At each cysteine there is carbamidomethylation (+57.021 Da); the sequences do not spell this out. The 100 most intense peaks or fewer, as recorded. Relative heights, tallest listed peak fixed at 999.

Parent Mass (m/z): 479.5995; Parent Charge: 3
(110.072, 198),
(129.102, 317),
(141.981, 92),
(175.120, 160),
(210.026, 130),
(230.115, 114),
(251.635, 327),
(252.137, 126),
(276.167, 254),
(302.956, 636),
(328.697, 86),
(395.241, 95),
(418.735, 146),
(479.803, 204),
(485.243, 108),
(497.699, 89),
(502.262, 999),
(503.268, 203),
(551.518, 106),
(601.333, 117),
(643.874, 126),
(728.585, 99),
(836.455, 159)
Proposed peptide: LKHDITQVPETR
Match confidence: highly likely
PTMs: none | Monoisotopic mass: 1435.7783 Da | Precursor mass error: -1.2 ppm | Bond coverage: 4 of 11 | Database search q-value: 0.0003 | Protein match: Zinc finger protein 655 (ZNF655, Q8N720) | Species: Homo sapiens
Peak labels:
  175.12 y1 +R
  276.17 y2 +T
  502.26 y4 +PE
  251.64 y4²⁺
  601.33 y5 +V
  836.46 b7
  418.74 b7²⁺
  485.24 y4-NH3
  230.12 internal TQ
  110.07 imm(H)
  252.14 y4²⁺ isotope
  503.27 y4 isotope

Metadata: In terms of species, the sample is from Homo sapiens. The sample: strain: HEK293; material: cells; extract: FLAG immunoprecipitation. Digestion was done with trypsin. Acquired on Q Exactive HF with HCD.